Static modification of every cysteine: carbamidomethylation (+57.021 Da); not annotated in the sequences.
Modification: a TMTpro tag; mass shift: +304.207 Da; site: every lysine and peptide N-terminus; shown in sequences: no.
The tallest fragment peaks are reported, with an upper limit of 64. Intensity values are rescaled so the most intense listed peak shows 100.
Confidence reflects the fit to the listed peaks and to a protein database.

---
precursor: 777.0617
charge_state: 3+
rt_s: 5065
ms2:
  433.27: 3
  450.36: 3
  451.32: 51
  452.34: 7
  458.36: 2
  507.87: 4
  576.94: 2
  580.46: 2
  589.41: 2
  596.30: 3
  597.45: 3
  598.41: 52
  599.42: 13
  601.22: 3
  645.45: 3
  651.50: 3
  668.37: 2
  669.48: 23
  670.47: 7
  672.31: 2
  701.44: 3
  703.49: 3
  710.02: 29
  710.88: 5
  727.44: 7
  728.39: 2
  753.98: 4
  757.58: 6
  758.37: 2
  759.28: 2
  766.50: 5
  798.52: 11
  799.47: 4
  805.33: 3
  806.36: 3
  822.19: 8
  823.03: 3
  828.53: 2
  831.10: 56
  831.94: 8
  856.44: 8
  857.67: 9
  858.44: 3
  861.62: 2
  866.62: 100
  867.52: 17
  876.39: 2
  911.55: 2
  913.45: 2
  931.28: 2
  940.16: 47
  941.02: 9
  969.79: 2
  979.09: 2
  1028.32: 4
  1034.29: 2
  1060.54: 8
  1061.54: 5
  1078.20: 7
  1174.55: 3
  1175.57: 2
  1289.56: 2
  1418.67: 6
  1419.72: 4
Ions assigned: 451.32 [y1 +K]; 598.41 [y2 +F]; 669.48 [y3 +A]; 798.52 [y4 +E]; 911.55 [y5 +L]; 433.27 [b1 +Q]; 596.30 [b2 +Y]; 727.44 [b3 +M]; 856.44 [b4 +E]; 913.45 [b5 +G]; 1060.54 [b6 +F]; 1174.55 [b7 +N]; 1289.56 [b8 +D]; 645.45 [b8^2]; 1418.67 [b9 +E]; 710.02 [b9^2]; 766.50 [b10^2 +L]; 831.10 [b11^2 +E]; 866.62 [b12^2 +A]; 940.16 [b13^2 +F]; 651.50 [y3-H2O]; 857.67 [b12-H2O^2]; 452.34 [y1 M+1]; 599.42 [y2 M+1]; 670.47 [y3 M+1]; 728.39 [b3 M+1]; 799.47 [y4 M+1]; 1061.54 [b6 M+1]; 1175.57 [b7 M+1]; 1419.72 [b9 M+1]
Assignment: QYMEGFNDELEAFK, 0.99
Chemical formula: C93[13C]14H159N19[15N]4O32S
Monoisotopic mass: 2328.1593 Da
Backbone bonds with an ion: 13 of 13
From protein: Hsp90 co-chaperone Cdc37 (CDC37, Q16543)
Species: Homo sapiens
Measured neutral mass: 2328.163 Da

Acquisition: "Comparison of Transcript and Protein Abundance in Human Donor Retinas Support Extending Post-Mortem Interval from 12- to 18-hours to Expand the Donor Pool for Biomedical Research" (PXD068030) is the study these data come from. The sample under study is from Homo sapiens. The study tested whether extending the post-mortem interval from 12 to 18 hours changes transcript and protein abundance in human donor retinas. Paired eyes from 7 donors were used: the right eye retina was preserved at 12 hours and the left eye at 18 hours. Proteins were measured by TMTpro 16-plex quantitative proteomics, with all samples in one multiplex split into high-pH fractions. Digestion: trypsin. MS instrument: Orbitrap Eclipse | fragmentation: CID. The fragment scans are low resolution (about ±0.5 m/z).